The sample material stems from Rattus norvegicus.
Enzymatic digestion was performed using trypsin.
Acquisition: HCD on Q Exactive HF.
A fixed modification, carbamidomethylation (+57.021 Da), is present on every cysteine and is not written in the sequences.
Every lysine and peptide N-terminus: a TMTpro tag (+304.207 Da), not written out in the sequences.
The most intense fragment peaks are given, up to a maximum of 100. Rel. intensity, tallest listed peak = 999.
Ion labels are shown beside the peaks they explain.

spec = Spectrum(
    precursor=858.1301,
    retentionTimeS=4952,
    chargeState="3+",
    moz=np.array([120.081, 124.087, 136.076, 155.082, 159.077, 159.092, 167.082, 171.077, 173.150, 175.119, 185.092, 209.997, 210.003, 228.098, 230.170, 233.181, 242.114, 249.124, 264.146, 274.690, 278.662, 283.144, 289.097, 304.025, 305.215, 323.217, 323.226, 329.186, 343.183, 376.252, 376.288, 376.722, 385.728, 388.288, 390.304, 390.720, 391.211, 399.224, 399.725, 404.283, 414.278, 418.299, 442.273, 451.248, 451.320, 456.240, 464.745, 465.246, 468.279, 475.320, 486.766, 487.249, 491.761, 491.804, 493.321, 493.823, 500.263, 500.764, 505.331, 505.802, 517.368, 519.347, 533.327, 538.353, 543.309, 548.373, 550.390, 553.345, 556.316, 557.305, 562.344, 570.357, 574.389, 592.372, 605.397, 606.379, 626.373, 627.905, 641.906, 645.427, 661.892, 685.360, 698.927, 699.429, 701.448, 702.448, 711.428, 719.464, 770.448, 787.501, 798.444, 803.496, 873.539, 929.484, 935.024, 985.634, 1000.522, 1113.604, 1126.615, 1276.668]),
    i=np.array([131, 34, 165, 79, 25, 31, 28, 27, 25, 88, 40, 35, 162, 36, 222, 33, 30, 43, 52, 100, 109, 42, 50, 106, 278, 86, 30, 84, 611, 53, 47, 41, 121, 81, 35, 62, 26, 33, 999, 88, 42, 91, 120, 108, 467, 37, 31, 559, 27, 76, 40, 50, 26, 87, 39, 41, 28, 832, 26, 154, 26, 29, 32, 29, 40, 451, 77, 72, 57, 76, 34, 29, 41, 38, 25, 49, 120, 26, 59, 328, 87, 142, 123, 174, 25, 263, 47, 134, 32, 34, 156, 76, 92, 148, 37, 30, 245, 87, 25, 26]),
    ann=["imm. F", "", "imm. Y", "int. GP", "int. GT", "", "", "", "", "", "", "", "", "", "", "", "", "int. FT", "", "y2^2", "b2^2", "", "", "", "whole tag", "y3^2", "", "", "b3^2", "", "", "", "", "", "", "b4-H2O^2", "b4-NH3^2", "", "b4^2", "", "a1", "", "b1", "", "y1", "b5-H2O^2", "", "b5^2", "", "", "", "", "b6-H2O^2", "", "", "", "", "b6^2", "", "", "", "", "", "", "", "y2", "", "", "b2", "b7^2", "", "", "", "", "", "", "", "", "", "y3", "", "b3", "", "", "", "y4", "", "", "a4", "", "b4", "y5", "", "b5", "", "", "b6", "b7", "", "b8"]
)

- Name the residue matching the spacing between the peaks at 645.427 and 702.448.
  With a residue mass of 57.021, glycine (G) matches the gap of 57.021.

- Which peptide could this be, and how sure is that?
  HNELMAIYFTSGTTGPPK
Posterior probability: 99%

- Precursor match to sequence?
  m/z calculated: 858.1290. Resulting error: +1.3 ppm.